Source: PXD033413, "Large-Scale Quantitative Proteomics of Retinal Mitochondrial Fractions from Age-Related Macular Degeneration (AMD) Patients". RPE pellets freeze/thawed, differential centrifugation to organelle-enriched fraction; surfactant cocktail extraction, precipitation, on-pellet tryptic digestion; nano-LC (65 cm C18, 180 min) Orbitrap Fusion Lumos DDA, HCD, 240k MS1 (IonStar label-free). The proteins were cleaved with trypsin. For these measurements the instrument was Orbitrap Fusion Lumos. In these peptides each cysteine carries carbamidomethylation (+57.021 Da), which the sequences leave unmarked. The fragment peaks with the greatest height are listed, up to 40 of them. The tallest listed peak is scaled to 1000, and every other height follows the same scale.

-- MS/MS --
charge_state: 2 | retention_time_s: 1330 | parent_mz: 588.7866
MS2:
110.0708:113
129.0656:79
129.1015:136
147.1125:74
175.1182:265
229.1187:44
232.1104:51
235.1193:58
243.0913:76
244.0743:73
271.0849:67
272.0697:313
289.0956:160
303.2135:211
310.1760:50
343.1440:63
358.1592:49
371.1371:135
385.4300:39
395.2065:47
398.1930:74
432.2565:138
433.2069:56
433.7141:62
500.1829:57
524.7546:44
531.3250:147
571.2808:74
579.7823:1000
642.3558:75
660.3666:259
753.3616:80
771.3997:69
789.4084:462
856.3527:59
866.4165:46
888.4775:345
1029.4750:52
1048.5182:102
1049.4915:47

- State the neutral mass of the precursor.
  1175.559 Da, from (m/z − 1.00728) × 2.

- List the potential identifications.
  QCVEEVEKR (confident)

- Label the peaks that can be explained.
  - y1, 175.1182
- y2, 303.2135
- y3, 432.2565
- y4, 531.3250
- y5, 660.3666
- y6, 789.4084
- y6(2+), 395.2065
- y7, 888.4775
- y8, 1048.5182
- y8(2+), 524.7546
- b2, 289.0956
- y5-H2O, 642.3558
- y6-H2O, 771.3997
- b2-H2O, 271.0849
- b2-NH3, 272.0697
- b3-NH3, 371.1371
- b4-NH3, 500.1829
- b7-H2O, 856.3527
- parent-H2O(2+), 579.7823
- VE internal, 229.1187
- VEE internal, 358.1592

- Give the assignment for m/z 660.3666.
  At m/z 660.3666 the ion is y5, which denotes the last 5 residues (EVEKR), charge 1+.

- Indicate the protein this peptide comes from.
  Active breakpoint cluster region-related protein (ABR, Q12979), residues 666 to 674.

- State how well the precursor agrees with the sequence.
  -1.5 ppm, based on a calculated m/z of 588.7875.